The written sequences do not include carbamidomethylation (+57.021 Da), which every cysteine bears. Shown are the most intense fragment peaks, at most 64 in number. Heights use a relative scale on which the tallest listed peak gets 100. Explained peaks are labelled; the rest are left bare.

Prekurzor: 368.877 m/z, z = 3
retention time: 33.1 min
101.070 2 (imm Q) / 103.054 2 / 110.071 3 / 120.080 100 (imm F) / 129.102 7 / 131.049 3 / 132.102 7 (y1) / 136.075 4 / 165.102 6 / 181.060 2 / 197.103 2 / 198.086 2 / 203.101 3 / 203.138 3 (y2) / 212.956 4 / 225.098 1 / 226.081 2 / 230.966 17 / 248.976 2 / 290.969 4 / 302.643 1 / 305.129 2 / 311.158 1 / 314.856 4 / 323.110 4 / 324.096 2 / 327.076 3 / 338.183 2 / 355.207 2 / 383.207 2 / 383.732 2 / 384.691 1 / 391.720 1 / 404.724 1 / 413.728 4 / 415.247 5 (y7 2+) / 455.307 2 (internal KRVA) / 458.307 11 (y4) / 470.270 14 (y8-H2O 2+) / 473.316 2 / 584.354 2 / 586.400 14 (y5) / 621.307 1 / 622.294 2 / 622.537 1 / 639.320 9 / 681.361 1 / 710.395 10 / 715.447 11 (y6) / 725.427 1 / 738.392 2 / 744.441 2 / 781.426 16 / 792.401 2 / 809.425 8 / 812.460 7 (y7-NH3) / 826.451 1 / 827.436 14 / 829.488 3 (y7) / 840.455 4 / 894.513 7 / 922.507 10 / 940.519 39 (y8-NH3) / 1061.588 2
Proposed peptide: FQNEKRVAL
Match confidence: confident, 99%
PTMs: none | Formula: C49H81N15O14 | Backbone bonds with an ion: 6 of 8 | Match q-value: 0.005 | Source protein: NAD(P) transhydrogenase, mitochondrial (NNT, Q13423) | Order taken from the database: F1-Q2, R6-V7

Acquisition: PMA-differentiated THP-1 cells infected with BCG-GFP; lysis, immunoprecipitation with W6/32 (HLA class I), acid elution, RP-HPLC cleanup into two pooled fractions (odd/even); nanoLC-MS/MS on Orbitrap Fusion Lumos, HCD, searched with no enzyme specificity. The sample: organism: Homo sapiens infected with Mycobacterium bovis BCG; strain: THP-1; material: macrophage-like cells (PMA-differentiated); treatment: infection with BCG-GFP; extract: HLA class I-bound peptides (W6/32 immunoprecipitation); fraction: pooled even HPLC fractions. Prep note: protease digestion skipped. Tandem mass spectra were obtained on Orbitrap Fusion Lumos.